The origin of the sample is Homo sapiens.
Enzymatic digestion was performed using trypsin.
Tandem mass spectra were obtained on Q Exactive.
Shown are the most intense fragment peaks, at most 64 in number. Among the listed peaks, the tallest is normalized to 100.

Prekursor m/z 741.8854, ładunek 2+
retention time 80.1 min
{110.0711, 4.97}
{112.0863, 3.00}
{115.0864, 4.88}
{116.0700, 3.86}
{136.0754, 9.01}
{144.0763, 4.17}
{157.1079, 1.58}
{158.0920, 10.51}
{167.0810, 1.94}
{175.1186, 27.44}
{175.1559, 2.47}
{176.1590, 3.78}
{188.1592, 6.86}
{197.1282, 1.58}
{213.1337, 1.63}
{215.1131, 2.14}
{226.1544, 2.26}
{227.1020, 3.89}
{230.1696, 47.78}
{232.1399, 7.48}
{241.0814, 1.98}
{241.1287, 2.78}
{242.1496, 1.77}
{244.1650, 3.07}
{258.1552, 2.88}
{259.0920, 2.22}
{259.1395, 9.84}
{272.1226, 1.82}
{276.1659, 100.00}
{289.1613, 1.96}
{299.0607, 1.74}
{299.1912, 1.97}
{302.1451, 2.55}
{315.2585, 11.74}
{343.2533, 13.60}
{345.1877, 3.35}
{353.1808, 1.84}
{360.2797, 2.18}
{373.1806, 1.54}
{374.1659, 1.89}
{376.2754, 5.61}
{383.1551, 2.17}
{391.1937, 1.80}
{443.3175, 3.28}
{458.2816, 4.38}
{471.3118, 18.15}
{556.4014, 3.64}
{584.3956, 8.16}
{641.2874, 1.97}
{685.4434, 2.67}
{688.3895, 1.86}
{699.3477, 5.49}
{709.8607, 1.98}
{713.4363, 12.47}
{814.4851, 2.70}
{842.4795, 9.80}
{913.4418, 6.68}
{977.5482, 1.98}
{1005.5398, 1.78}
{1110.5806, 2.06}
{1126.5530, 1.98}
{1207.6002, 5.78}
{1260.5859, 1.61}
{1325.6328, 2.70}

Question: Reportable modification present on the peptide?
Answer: Yes. To report: a TMT 6/10/11-plex tag on the N-terminus and deamidation on N8.

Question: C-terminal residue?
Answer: Arginine, i.e. R.

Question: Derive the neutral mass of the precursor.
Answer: 1481.756 Da, obtained as 2 × (m/z − 1.00728).

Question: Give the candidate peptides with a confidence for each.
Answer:
- (tmt)-IQLEEYSN(deam)TR	almost certain, 99%

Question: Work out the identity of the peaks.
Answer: y(1) 175.1186, y(2) 276.1659, y(3) 391.1937, y(5) 641.2874, b(1) 343.2533, b(2) 471.3118, b(3) 584.3956, b(4) 713.4363, b(5) 842.4795, b(6) 1005.5398, b(8) 1207.6002, y(1)-H2O 157.1079, y(1)-NH3 158.0920, y(2)-H2O 258.1552, y(2)-NH3 259.1395, y(3)-H2O 373.1806, y(3)-NH3 374.1659, a(1) 315.2585, a(2) 443.3175, a(3) 556.4014, a(4) 685.4434, a(5) 814.4851, a(6) 977.5482, internal EE-H2O 241.0814, internal QL 242.1496, internal EE 259.0920, R-NH3 immonium 112.0863, Y immonium 136.0754, whole tag 230.1696

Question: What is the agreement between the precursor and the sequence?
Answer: Calculation gives m/z 741.8855, hence an error of -0.2 ppm.